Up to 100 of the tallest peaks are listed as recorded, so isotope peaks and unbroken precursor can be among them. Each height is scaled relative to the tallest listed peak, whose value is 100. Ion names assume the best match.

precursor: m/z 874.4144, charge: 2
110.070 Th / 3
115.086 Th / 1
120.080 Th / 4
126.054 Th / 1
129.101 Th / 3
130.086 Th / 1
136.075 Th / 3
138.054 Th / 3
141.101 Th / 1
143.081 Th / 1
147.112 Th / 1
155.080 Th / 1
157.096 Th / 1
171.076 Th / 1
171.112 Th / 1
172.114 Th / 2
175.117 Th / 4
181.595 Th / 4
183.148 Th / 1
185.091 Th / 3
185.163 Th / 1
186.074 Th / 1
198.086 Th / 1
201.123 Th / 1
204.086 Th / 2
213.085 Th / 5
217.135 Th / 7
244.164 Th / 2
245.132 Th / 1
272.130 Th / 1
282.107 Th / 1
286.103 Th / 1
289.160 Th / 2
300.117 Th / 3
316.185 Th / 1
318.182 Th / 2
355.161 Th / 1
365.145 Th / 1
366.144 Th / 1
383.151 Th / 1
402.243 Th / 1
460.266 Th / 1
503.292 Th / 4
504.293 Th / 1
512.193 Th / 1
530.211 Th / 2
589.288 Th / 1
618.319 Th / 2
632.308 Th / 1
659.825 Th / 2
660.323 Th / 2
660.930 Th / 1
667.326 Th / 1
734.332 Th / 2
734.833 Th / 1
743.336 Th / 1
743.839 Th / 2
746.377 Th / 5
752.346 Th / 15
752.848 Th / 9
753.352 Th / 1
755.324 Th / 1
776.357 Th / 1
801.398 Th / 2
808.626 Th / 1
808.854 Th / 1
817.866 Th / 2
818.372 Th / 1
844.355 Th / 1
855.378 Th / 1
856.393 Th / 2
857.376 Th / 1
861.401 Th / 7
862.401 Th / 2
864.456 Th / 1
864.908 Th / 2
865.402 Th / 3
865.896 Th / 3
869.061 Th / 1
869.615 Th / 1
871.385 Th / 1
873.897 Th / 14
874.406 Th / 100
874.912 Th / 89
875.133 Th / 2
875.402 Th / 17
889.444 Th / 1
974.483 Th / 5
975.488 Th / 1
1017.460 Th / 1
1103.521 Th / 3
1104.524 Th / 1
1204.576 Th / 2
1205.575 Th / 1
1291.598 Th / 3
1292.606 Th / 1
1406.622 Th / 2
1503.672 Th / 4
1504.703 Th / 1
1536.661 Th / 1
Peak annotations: y1 +R at 175.117, y2 +N at 289.160, y3 +I at 402.243, y4 +T at 503.292, y5 +D at 618.319, y6 +Q at 746.377, y7 +D at 861.401, y8 +I at 974.483, y9 +E at 1103.521, y10 +T at 1204.576, y11 +S at 1291.598, y12 +D at 1406.622, y13 +P at 1503.672, y13^2 at 752.346, b2 +ML at 245.132, y2-NH3 at 272.130, y13-H2O^2 at 743.336, y13-NH3^2 at 743.839, a2 at 217.135, prec-H2O^2 at 865.402, prec^2 at 874.406, internal PDS-H2O at 282.107, internal PDS at 300.117, y4+i at 504.293, y13^2+i at 752.848, y13^2+2i at 753.352, y7+i at 862.401, prec^2+i at 874.912, y8+i at 975.488, y9+i at 1104.524, y10+i at 1205.575, y11+i at 1292.606
Match: MLPDSTEIDQDTINR
Assignment confidence: firm
Molecular formula: C71H118N20O29S | Precursor error: +2.8 ppm | Source protein: Collagen alpha-2(VI) chain (COL6A2, P12110) | Protein's organism: Homo sapiens | Residues whose order the peaks leave open: M1-L2

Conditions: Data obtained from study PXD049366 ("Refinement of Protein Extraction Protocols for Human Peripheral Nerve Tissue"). This one is from Homo sapiens. The sample: material: sural nerve tissue, fresh frozen; extract: RIPA buffer then 8 M urea, Bullet Blender; dose: 10000 µg tissue. The digesting enzyme was trypsin. Fragment spectra were generated by HCD and measured on Orbitrap Eclipse.